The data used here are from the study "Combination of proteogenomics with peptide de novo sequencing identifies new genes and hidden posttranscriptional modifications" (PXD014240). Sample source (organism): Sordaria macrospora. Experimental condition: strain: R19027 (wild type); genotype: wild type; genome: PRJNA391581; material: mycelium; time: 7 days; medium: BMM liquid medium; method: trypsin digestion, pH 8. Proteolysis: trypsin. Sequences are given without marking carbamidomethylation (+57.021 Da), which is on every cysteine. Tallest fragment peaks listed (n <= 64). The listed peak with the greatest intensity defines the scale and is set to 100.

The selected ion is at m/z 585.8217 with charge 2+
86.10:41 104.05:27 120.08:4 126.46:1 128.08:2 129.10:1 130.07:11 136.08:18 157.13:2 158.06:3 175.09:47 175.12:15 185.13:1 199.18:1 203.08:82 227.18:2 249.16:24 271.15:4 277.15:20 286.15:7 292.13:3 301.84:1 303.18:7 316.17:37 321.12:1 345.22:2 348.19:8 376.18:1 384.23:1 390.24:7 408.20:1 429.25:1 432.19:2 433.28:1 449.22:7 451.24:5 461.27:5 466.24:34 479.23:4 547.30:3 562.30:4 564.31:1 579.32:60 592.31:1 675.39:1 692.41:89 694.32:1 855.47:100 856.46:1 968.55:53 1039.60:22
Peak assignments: 86.10 immonium L/I, 104.05 immonium M, 136.08 immonium Y, 157.13 internal-AL-CO, 175.09 a2, 175.12 y1, 185.13 internal-AL, 199.18 internal-LL-CO, 203.08 b2, 227.18 internal-LL, 249.16 internal-LY-CO, 277.15 internal-LY, 286.15 y2-NH3, 292.13 internal-YQ, 303.18 y2, 316.17 b3, 348.19 internal-ALY, 390.24 internal-LYL, 449.22 y3-NH3, 451.24 a4, 461.27 internal-ALYL, 466.24 y3, 479.23 b4, 562.30 y4-NH3, 579.32 y4, 592.31 b5, 692.41 y5, 855.47 y6, 968.55 y7, 1039.60 y8
Best hit: MALYLLYQR (prob. 0.99)
Modifications: none
Formula: C55H87N13O13S
Monoisotopic mass: 1169.6267 Da
Protein: K Homology domain-containing protein (SMACR_04885, A0A8S8ZYY1)
Position in protein: 465-473
Organism: Sordaria macrospora
Measured neutral mass: 1169.629 Da